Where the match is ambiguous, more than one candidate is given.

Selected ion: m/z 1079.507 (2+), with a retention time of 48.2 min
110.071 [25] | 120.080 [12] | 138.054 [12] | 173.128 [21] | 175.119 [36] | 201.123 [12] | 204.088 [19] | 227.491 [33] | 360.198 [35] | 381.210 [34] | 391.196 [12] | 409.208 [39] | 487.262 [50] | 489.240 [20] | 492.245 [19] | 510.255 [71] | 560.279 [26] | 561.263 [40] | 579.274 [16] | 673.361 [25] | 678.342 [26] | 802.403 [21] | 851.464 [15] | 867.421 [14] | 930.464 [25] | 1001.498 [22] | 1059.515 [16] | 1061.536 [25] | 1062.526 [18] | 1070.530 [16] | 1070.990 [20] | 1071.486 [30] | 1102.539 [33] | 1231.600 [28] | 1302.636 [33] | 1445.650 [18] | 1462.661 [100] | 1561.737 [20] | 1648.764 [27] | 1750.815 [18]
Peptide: [Gln->pyro-Glu]-QPTVTSVC[Carbamidomethyl]AETAQELAEGQR - 0.99
Molecular formula: C88H144N26O35S
Theoretical neutral mass: 2157.0008 Da
Intensity explained: 70%
Protein: PDZ and LIM domain 5 (PDLIM5, A0A3Q1N6S6)
Protein's organism: Bos taurus
Order taken from the database: Q1-V4, G18-Q19
Peaks accounted for: {"175.119": "y1", "360.198": "y3", "489.240": "y4", "560.279": "y5", "673.361": "y6", "802.403": "y7", "930.464": "y8", "1001.498": "y9", "1102.539": "y10", "1231.600": "y11", "1302.636": "y12", "1462.661": "y13", "1561.737": "y14", "1648.764": "y15", "409.208": "b4", "510.255": "b5", "391.196": "b4-H2O", "492.245": "b5-H2O", "579.274": "b6-H2O", "678.342": "b7-H2O", "381.210": "a4", "1070.990": "precursor-NH3 2+", "173.128": "internal TV-CO", "201.123": "internal TV", "1071.486": "precursor-NH3 2+ 13C"}

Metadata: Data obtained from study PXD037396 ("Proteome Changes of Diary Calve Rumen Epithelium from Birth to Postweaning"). Organism of origin: Bos taurus. Conditions of this sample: strain: Holstein; material: rumen epithelium. Proteolysis: trypsin. These are HCD spectra acquired on Q Exactive HF.